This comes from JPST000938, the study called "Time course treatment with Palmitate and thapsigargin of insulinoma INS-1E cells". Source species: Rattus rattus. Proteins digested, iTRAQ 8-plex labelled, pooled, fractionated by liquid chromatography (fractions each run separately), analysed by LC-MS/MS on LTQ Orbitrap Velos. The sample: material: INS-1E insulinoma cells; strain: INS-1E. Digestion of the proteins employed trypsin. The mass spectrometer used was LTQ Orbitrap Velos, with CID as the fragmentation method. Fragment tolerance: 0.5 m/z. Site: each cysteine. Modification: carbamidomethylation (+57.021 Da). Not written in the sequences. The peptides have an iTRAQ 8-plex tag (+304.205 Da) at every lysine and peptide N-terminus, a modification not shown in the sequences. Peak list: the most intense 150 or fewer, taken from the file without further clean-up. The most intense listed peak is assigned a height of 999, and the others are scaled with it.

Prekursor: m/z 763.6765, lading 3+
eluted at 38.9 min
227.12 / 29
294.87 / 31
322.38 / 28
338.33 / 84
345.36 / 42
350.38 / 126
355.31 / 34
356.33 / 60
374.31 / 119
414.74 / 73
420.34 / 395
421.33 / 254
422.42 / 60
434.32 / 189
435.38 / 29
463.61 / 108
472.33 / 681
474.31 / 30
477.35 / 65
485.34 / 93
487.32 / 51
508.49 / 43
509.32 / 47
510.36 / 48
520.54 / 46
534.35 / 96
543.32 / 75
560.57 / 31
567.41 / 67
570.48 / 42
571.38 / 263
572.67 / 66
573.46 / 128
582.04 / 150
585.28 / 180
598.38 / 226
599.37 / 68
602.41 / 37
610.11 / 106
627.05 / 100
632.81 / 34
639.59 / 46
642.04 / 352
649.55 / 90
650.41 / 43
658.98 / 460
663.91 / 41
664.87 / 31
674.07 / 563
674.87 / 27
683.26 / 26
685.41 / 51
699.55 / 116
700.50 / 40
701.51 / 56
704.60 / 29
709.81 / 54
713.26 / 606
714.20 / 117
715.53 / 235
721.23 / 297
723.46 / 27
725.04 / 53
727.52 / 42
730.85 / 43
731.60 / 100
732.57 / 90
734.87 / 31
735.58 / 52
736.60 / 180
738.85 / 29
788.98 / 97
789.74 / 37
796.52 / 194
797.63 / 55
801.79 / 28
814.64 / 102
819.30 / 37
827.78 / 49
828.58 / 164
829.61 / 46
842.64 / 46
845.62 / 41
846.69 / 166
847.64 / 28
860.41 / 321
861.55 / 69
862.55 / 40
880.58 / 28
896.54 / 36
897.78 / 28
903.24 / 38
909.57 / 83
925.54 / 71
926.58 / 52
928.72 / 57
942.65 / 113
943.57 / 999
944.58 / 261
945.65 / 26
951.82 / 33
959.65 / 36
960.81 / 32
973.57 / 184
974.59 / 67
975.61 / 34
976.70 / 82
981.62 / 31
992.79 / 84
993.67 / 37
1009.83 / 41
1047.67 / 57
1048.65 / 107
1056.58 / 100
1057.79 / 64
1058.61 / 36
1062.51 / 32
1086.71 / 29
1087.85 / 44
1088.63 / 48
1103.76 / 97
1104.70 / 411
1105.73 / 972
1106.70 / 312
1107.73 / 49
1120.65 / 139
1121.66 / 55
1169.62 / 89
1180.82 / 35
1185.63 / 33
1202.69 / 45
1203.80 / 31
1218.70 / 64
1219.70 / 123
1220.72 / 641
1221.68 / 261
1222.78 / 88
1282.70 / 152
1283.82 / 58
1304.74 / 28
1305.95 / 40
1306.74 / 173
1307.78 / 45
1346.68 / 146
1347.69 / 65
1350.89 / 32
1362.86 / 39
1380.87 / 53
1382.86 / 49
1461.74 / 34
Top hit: EHQEDPEM(+15.99)LM(+31.99)DLMYR (prob. 0.75); or EHQEDPEMLM(+31.99)DLM(+15.99)YR (prob. 0.05)
Protein: Dedicator of cytokinesis 6 (Dock6, A0A8I6ANH8); Location: 1640-1654; Precursor neutral mass: 2288.008 Da
Fragment ions for the first candidate: y2 = 338.33, b3++ = 350.38, b1 = 434.32, b1 M+1 = 435.38, b5++ = 472.33, y7++ = 487.32, b2 = 571.38, b7++ = 585.28, b8++ = 658.98, y10++ = 674.07, b3 = 699.55, b3 M+1 = 700.50, b9++ = 715.53, y11++ = 731.60, b4 = 828.58, b4 M+1 = 829.61, y6 = 860.41, y6 M+1 = 861.55, b5-H2O = 925.54, b5-H2O M+1 = 926.58, b5 = 943.57, b5 M+1 = 944.58, y7 = 973.57, y7 M+1 = 974.59, b13++ = 976.70, y8 = 1120.65, y8 M+1 = 1121.66, b7 = 1169.62, y10 = 1346.68, y10 M+1 = 1347.69, y11 = 1461.74